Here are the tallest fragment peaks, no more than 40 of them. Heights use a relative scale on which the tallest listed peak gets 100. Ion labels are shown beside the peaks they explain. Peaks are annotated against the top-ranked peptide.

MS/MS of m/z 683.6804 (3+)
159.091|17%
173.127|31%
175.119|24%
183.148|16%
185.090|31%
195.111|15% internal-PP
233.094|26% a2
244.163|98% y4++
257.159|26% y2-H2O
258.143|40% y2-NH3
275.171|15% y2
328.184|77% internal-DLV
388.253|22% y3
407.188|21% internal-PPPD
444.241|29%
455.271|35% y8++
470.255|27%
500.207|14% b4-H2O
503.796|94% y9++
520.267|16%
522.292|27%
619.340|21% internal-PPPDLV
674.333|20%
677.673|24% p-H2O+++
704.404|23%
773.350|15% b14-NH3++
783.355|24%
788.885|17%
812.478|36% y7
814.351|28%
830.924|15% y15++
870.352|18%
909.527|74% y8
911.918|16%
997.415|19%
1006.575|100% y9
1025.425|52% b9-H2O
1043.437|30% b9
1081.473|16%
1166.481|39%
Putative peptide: EMKEDATTHPPPDLVLQK - 90%
Mods: none
Precursor error: -2.7 ppm
Intensity explained: 66%
Backbone bonds with an ion: 7 of 17
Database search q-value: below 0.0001
Protein match: Protein unc-13 homolog B (UNC13B, O14795)
Residues whose order the peaks leave open: E1-K3, E4-H9, P12-L14, Q17-K18

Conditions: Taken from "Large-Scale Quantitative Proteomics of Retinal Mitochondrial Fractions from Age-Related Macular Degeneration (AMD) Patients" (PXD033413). In terms of species, the sample is from Homo sapiens. Sample conditions: material: retinal pigment epithelium, organelle-enriched fraction; clinical group: early AMD (Minnesota Grading System stage 2). Proteolytic enzyme: trypsin. Source instrument: Orbitrap Fusion Lumos.